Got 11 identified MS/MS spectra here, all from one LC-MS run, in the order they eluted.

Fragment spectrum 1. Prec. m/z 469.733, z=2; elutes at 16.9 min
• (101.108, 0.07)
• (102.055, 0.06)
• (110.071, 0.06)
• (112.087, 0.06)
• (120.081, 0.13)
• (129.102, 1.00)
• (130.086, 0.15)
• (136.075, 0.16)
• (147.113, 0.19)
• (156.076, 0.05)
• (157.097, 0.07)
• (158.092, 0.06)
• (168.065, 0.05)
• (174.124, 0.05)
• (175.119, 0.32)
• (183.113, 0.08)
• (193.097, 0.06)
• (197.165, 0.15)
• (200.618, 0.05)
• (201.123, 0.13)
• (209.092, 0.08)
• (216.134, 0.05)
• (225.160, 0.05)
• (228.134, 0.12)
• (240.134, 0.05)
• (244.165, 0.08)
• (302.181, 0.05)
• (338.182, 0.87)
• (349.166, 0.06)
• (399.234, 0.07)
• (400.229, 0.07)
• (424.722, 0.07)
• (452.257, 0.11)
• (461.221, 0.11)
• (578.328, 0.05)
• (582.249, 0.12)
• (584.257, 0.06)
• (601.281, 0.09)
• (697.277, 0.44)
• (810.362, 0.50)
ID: KLDEDYR (0.99)
Fragment assignments: 101.108 -> a1, 102.055 -> imm. E, 112.087 -> imm. R-NH3, 136.075 -> imm. Y, 158.092 -> y1-NH3, 175.119 -> y1, 225.160 -> b2-NH3, 338.182 -> y2, 461.221 -> p-NH3^2, 582.249 -> y4, 584.257 -> b5-NH3, 601.281 -> b5, 697.277 -> y5, 810.362 -> y6

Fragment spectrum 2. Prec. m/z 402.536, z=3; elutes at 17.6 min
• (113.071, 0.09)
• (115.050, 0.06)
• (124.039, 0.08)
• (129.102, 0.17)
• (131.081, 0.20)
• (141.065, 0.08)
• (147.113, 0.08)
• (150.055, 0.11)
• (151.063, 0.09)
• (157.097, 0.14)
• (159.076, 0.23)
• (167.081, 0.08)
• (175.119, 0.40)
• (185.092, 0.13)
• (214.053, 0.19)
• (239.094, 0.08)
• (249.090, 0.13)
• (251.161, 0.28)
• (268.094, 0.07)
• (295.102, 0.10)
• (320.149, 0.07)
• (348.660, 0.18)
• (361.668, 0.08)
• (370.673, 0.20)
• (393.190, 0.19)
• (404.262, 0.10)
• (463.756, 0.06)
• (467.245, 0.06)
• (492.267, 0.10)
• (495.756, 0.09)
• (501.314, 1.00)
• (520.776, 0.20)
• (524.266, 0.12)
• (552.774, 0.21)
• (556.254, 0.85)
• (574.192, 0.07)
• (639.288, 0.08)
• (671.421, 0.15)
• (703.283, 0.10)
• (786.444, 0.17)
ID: TGGGM[Oxidation]DGLPTKR (0.99)
Fragment assignments: 115.050 -> internal GG, 131.081 -> a2, 141.065 -> b2-H2O, 159.076 -> b2, 175.119 -> y1, 251.161 -> y4^2, 404.262 -> y3, 463.756 -> y9-CH4SO^2, 467.245 -> y8^2, 492.267 -> y10-CH4SO^2, 495.756 -> y9^2, 501.314 -> y4, 520.776 -> y11-CH4SO^2, 524.266 -> y10^2, 552.774 -> y11^2, 574.192 -> b7-H2O, 671.421 -> y6, 786.444 -> y7

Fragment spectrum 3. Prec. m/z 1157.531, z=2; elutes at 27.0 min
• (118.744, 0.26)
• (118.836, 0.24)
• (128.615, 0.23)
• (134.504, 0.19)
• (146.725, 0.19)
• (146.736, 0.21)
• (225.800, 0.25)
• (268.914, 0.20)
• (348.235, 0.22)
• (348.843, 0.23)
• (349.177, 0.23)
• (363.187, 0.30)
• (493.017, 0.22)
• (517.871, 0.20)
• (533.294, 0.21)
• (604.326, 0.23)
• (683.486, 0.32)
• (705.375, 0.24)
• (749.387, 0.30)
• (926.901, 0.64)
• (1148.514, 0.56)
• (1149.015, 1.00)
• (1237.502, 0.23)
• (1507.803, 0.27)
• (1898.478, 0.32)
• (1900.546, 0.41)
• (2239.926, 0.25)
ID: VSSQSSDSANHHSGEVTAAVTDK (0.90)
Fragment assignments: 363.187 -> y3, 533.294 -> y5, 604.326 -> y6, 705.375 -> y7, 926.901 -> b19^2, 1148.514 -> p-H2O^2, 1149.015 -> p-NH3^2, 1237.502 -> b12

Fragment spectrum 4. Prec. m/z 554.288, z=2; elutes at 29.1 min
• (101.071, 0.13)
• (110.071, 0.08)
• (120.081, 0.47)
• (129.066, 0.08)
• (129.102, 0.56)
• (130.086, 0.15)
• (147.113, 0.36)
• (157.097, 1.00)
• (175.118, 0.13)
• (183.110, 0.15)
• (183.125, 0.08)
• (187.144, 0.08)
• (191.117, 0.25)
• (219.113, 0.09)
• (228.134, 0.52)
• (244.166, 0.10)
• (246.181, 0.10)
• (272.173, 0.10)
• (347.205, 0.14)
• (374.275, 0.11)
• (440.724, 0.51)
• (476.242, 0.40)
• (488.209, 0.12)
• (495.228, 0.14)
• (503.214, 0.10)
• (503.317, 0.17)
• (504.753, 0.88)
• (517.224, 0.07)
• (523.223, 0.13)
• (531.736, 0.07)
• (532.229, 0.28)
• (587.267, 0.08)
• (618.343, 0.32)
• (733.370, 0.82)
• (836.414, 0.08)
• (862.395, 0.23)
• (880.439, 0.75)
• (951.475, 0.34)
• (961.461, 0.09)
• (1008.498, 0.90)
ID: VGAFDDEKVK (0.99)
Fragment assignments: 101.071 -> internal GA-CO, 120.081 -> imm. F, 129.066 -> internal GA, 129.102 -> a2, 130.086 -> y1-NH3, 147.113 -> y1, 157.097 -> b2, 191.117 -> internal AF-CO, 219.113 -> internal AF, 228.134 -> b3, 246.181 -> y2, 374.275 -> y3, 440.724 -> y7^2, 476.242 -> y8^2, 503.317 -> y4, 504.753 -> y9^2, 618.343 -> y5, 733.370 -> y6, 862.395 -> b8, 880.439 -> y7, 951.475 -> y8, 961.461 -> b9, 1008.498 -> y9

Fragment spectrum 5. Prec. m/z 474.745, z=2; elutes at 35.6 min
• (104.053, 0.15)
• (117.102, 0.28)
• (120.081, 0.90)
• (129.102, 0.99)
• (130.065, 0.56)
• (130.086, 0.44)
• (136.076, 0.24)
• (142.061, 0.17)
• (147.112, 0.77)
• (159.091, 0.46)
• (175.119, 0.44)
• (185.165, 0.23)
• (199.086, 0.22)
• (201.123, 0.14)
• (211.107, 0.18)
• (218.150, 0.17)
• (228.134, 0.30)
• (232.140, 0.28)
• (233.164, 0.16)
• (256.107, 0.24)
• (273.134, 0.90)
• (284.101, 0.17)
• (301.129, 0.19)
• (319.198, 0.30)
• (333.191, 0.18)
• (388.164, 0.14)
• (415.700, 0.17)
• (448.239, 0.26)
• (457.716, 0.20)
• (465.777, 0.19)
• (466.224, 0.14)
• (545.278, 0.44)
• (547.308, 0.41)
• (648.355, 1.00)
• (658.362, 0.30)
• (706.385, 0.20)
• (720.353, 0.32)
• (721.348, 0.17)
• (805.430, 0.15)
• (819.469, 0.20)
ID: NWTVETAK (0.99)
Fragment assignments: 129.102 -> y1-H2O, 130.086 -> y1-NH3, 147.112 -> y1, 159.091 -> imm. W, 201.123 -> y2-NH3, 218.150 -> y2, 273.134 -> a2, 284.101 -> b2-NH3, 301.129 -> b2, 319.198 -> y3, 448.239 -> y4, 466.224 -> p-NH3^2, 547.308 -> y5, 648.355 -> y6

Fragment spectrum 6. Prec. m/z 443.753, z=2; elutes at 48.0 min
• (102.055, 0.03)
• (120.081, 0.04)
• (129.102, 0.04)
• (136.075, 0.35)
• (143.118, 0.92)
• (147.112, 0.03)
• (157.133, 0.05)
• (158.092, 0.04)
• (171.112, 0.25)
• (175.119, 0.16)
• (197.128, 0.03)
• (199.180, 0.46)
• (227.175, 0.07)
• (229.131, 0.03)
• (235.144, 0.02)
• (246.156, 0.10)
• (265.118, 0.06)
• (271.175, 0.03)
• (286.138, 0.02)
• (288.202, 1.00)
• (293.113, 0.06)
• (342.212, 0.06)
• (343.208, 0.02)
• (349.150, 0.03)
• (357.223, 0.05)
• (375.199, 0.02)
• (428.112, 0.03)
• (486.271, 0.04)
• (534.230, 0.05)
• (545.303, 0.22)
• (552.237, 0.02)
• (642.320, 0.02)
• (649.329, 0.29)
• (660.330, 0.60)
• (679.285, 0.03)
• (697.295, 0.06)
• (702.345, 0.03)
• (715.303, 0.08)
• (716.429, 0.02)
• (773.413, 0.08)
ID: LIDGLEAR (0.99)
Fragment assignments: 102.055 -> imm. E, 158.092 -> y1-NH3, 175.119 -> y1, 199.180 -> a2, 227.175 -> b2, 229.131 -> y2-NH3, 246.156 -> y2, 286.138 -> internal IDG, 375.199 -> y3, 545.303 -> y5, 642.320 -> y6-H2O, 660.330 -> y6, 773.413 -> y7

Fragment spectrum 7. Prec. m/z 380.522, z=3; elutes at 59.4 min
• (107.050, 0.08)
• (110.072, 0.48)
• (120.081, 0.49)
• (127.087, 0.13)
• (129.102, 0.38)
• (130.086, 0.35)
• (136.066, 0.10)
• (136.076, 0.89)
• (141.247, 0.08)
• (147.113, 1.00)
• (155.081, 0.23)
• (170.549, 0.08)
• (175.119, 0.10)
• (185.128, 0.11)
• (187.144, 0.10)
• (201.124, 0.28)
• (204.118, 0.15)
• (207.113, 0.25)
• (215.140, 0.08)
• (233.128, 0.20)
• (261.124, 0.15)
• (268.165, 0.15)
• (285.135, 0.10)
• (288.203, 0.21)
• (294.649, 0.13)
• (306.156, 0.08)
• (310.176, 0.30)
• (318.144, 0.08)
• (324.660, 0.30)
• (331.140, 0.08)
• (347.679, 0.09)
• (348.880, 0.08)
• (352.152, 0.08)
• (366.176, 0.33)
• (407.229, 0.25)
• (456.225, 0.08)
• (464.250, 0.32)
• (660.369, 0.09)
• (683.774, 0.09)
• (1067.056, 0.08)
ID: DIHFYGPYK (0.99)
Fragment assignments: 110.072 -> imm. H, 120.081 -> imm. F, 127.087 -> internal GP-CO, 129.102 -> y1-H2O, 130.086 -> y1-NH3, 136.076 -> imm. Y, 147.113 -> y1, 155.081 -> internal GP, 201.124 -> a2, 204.118 -> y3^2, 233.128 -> internal PY-CO, 261.124 -> internal PY, 285.135 -> internal HF, 310.176 -> y2, 318.144 -> internal YGP, 366.176 -> b3, 407.229 -> y3, 456.225 -> y7^2, 464.250 -> y4

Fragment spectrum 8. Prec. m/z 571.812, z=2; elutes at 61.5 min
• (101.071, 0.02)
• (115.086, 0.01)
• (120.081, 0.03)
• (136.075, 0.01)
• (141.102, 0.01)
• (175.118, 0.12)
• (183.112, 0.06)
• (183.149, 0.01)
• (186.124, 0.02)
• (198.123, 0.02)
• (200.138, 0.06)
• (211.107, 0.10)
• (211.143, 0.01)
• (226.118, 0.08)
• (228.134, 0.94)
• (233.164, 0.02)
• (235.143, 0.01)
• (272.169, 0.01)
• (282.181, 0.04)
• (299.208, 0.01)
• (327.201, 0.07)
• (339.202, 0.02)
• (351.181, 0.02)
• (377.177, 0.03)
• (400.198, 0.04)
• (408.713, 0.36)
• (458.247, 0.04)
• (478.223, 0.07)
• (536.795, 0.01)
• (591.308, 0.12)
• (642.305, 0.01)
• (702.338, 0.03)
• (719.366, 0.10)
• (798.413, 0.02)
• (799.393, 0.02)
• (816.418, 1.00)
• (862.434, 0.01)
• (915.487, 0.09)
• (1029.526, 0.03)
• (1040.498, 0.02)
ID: LNVPQLTSDR (0.99)
Fragment assignments: 101.071 -> imm. Q, 175.118 -> y1, 198.123 -> internal PQ-CO, 200.138 -> a2, 211.107 -> b2-NH3, 226.118 -> internal PQ, 228.134 -> b2, 299.208 -> a3, 327.201 -> b3, 339.202 -> internal PQL, 351.181 -> y6-H2O^2, 377.177 -> y3, 400.198 -> y7-NH3^2, 408.713 -> y7^2, 458.247 -> y8^2, 478.223 -> y4, 591.308 -> y5, 642.305 -> internal PQLTSD, 702.338 -> y6-NH3, 719.366 -> y6, 798.413 -> y7-H2O, 799.393 -> y7-NH3, 816.418 -> y7, 915.487 -> y8, 1029.526 -> y9

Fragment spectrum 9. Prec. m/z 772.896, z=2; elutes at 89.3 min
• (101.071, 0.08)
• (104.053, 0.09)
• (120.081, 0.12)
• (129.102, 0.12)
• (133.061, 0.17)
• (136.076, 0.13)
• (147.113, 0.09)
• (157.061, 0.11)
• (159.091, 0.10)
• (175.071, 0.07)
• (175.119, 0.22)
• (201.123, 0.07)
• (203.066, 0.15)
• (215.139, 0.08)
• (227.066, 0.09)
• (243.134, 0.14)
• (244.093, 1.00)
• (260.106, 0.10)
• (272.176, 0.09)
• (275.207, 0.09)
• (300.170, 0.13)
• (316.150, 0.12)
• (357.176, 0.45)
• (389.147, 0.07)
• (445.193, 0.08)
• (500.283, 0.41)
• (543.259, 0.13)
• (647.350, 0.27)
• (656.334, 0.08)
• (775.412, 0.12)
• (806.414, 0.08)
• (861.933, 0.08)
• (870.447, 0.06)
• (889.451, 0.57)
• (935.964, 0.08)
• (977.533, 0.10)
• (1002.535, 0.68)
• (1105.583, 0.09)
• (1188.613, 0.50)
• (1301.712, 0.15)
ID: DQLWLNQFPLDR (0.99)
Fragment assignments: 101.071 -> imm. Q, 120.081 -> imm. F, 159.091 -> imm. W, 175.119 -> y1, 227.066 -> b2-NH3, 244.093 -> b2, 272.176 -> internal LW-CO, 300.170 -> internal LW, 357.176 -> b3, 500.283 -> y4, 543.259 -> b4, 647.350 -> y5, 656.334 -> b5, 775.412 -> y6, 889.451 -> y7, 1002.535 -> y8, 1188.613 -> y9

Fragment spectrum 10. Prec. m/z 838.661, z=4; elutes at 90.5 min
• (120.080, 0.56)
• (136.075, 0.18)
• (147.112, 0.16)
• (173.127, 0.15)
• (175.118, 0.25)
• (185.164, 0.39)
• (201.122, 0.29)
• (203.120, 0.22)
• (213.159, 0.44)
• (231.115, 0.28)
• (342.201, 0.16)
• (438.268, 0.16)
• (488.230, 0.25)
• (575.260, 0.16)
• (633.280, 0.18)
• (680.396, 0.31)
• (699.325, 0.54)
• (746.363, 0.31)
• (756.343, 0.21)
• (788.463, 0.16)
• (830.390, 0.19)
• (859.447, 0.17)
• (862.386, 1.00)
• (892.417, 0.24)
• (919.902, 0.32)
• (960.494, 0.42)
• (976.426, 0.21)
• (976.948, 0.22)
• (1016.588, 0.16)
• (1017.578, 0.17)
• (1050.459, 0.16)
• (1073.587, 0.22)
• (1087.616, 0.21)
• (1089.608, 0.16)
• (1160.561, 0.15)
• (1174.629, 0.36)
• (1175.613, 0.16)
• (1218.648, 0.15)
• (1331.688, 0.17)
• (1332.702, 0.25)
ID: VLEPLGAVTTGSQFLDPDGM[Oxidation]FPNHIPNPEDK (0.90)
Fragment assignments: 120.080 -> imm. F, 147.112 -> y1, 173.127 -> internal VT-CO, 185.164 -> a2, 201.122 -> internal VT, 213.159 -> b2, 342.201 -> b3, 438.268 -> internal PLGAV, 488.230 -> y4, 575.260 -> y15^3, 680.396 -> b7, 699.325 -> y6, 756.343 -> y13^2, 830.390 -> y15-CH4SO^2, 862.386 -> y15^2, 919.902 -> y16^2, 1160.561 -> y10

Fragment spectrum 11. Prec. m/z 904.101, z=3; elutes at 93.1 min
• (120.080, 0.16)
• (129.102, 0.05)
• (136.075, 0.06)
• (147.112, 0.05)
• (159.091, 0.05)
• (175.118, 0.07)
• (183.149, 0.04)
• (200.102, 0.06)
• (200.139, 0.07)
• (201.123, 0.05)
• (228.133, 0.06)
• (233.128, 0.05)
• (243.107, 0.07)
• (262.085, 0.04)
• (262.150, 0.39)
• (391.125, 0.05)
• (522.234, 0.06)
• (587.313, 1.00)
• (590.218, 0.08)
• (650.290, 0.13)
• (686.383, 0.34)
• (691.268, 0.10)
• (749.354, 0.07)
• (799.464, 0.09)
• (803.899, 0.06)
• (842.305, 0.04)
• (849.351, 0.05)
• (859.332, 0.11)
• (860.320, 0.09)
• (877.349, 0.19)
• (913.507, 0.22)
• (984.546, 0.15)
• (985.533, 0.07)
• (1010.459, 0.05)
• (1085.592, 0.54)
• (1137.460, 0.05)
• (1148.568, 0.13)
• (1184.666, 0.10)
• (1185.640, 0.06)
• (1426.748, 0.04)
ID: AQNM[Oxidation]ETWPYFNQVTANLVPIDSR (0.99)
Fragment assignments: 120.080 -> imm. F, 136.075 -> imm. Y, 159.091 -> imm. W, 175.118 -> y1, 200.102 -> b2, 200.139 -> internal QV-CO, 201.123 -> internal VT, 228.133 -> internal QV, 243.107 -> internal QN, 262.085 -> internal NM[Oxidation], 262.150 -> y2, 391.125 -> internal NM[Oxidation]E, 522.234 -> internal PYFN, 587.313 -> y5, 590.218 -> b5, 650.290 -> internal PYFNQ, 686.383 -> y6, 691.268 -> b6, 749.354 -> internal PYFNQV, 799.464 -> y7, 849.351 -> a7, 859.332 -> b7-H2O, 860.320 -> b7-NH3, 877.349 -> b7, 913.507 -> y8, 984.546 -> y9, 1085.592 -> y10, 1137.460 -> b9, 1184.666 -> y11, 1426.748 -> y13

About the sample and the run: Organism of origin: Marchantia polymorpha. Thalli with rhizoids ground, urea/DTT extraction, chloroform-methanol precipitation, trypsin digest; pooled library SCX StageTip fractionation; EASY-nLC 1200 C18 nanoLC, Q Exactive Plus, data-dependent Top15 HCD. Recorded for this sample: run type: fraction series; material: thallus with rhizoids; pooled conditions: Tak-1, Tak-2, Mpfer-1, Mpmri-1; extract: strong cation exchange fractionation; fraction: SCX fraction 7. For digestion, trypsin was used. Instrument: Q Exactive Plus, HCD.